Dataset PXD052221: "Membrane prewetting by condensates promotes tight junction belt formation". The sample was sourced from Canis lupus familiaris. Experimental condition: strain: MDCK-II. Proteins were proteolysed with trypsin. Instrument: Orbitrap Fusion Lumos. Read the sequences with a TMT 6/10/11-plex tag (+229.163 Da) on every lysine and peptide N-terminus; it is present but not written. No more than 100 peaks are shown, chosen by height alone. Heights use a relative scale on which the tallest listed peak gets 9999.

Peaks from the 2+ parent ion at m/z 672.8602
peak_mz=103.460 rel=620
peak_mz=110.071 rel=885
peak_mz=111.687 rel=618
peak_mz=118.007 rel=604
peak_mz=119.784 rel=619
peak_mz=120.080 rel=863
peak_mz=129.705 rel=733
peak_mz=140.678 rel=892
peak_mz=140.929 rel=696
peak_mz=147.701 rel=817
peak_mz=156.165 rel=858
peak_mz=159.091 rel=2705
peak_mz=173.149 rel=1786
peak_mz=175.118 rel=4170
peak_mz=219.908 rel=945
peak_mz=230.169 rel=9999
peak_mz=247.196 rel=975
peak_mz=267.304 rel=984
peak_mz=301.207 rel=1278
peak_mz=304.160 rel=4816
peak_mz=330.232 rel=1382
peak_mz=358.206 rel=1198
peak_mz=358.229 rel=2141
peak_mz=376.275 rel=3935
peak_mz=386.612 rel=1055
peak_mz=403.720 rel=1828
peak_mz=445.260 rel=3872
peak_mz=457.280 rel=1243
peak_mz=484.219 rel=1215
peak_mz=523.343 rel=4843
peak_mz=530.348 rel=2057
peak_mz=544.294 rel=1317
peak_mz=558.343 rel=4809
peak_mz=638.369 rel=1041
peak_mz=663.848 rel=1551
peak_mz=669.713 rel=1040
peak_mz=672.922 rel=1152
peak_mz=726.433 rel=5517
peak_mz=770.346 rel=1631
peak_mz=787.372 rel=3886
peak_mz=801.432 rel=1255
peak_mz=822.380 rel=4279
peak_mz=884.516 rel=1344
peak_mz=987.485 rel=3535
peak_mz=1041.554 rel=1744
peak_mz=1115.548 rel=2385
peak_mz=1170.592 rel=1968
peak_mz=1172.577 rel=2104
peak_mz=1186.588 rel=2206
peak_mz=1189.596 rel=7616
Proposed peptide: QSLPAWEER
Reliability: confident, 98%
Formula: C57[13C]4H94N15[15N]O18
Calculated monoisotopic mass: 1343.7037 Da
Precursor mass error: +1.6 ppm
Bonds covered: 6 of 8
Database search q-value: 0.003
Neutral mass: 1343.706 Da
Residues the ladder does not order: P4-A5, W6-E7
Peaks accounted for:
175.118 → y1 +R
304.160 → y2 +E
787.372 → y6
987.485 → y8 +SL
358.229 → b1 +Q
445.260 → b2 +S
558.343 → b3 +L
726.433 → b5 +PA
1041.554 → b7 +WE
1170.592 → b8 +E
770.346 → y6-NH3
638.369 → b4-NH3
330.232 → a1
530.348 → a3
663.848 → precursor-H2O 2+
484.219 → int. PAWE
159.091 → imm. W
230.169 → whole tag